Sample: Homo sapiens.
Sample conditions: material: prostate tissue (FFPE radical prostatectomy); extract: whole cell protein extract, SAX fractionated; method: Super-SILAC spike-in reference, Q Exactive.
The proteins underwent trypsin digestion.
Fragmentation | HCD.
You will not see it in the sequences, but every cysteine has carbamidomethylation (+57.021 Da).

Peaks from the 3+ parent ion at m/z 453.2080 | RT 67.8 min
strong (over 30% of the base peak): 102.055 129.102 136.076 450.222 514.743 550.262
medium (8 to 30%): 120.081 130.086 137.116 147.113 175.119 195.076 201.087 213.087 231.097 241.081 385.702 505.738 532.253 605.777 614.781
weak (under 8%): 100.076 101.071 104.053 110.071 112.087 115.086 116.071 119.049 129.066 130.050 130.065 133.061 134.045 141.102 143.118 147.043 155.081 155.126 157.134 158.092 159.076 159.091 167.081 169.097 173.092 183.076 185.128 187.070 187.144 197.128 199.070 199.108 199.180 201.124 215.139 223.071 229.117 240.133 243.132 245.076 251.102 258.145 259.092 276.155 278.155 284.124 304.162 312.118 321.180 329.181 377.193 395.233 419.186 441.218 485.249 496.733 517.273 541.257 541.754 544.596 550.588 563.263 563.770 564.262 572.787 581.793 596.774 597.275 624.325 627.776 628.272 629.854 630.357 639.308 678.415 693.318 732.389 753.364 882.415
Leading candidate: EQ(deam)AEEERYFR (confidence 99%)
Modifications: deamidation on Q2 | Formula: C58H84N16O22 | Matched intensity: 57%
Peaks accounted for: 102.06 -> a1+, 112.09 -> imm(R-NH3), 120.08 -> imm(F), 136.08 -> imm(Y), 158.09 -> y1-NH3+, 173.09 -> int(Q(deam)A-CO), 175.12 -> y1+, 201.09 -> int(Q(deam)A), 231.10 -> a2+, 241.08 -> b2-H2O+, 243.13 -> y3++, 259.09 -> b2+, 312.12 -> b3-H2O+, 321.18 -> y4++, 377.19 -> y5-NH3++, 385.70 -> y5++, 441.22 -> y6-H2O++, 450.22 -> y6++, 485.25 -> y3+, 505.74 -> y7-H2O++, 514.74 -> y7++, 541.26 -> y8-H2O++, 541.75 -> y8-NH3++, 550.26 -> y8++, 605.78 -> y9-H2O++, 614.78 -> y9++, 624.33 -> y4-NH3+, 753.36 -> y5-NH3+, 882.42 -> y6-NH3+